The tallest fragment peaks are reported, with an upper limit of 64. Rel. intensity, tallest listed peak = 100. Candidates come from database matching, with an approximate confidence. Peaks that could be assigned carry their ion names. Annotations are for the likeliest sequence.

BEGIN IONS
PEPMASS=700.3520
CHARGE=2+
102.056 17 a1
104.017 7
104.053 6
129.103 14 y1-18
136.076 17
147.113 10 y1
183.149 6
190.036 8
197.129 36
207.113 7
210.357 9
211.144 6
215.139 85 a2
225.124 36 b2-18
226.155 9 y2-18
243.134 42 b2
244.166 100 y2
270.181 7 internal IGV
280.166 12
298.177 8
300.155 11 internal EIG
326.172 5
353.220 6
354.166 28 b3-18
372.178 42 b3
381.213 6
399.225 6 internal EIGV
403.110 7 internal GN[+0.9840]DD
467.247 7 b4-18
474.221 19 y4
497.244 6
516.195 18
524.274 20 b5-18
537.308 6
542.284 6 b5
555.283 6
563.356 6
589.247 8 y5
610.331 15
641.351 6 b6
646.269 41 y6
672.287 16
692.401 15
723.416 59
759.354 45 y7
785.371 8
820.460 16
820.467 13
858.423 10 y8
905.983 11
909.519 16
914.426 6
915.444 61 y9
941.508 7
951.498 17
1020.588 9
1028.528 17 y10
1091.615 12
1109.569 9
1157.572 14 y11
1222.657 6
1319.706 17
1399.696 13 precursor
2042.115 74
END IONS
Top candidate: EIEIGVLGN[+0.9840]DDPK (prob. 99%)
Modified residues: deamidation on N9 | Molecular formula: C60H98N14O24 | Precursor mass error: +1.1 ppm | Intensity explained: 57% | Backbone bonds with an ion: 10 of 12 | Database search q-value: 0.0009 | Stretches of unproven order: E1-I2

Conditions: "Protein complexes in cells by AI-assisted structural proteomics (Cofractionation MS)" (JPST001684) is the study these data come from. The sample originates from Bacillus subtilis subsp. subtilis str. 168. Recorded for this sample: strain: 168. The peptides come from proteins digested with trypsin. MS used: Q Exactive.